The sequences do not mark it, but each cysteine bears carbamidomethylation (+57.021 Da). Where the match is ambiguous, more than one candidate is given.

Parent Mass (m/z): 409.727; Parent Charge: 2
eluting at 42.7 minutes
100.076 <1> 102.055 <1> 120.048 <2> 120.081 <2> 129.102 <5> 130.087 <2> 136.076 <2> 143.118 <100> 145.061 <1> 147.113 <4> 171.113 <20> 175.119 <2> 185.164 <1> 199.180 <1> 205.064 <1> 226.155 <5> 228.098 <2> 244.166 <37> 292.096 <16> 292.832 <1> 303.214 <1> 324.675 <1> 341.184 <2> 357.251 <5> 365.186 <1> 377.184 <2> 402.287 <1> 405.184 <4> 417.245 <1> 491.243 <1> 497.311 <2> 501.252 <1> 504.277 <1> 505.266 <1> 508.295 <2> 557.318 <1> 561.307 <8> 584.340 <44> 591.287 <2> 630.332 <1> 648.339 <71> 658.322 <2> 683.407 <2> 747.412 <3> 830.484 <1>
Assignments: 147.113 y1, 244.166 y2, 357.251 y3, 561.307 y5, 648.339 y6, 324.675 y6^2, 747.412 y7, 171.113 b2, 129.102 y1-H2O, 130.087 y1-NH3, 226.155 y2-H2O, 497.311 y5-CH4SO, 584.340 y6-CH4SO, 630.332 y6-H2O, 683.407 y7-CH4SO, 143.118 a2, 145.061 internal SG, 205.064 internal GM(+15.99), 292.096 internal SGM(+15.99), 405.184 internal SGM(+15.99)L
Rank 1: AVSGM(+15.99)LPK
How sure: 0.99
Modified residues: oxidation on M5 | Calculated mass: 817.4368 Da | Share of listed intensity explained: 90% | Bonds covered: 6 of 7 | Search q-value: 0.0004 | Organism: Saccharomyces cerevisiae | Measured neutral mass: 817.439 Da

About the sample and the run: The sample was obtained from Saccharomyces cerevisiae. Experimental condition: material: mitochondria. The proteins underwent trypsin digestion. Instrument for these spectra: Orbitrap Exploris 480.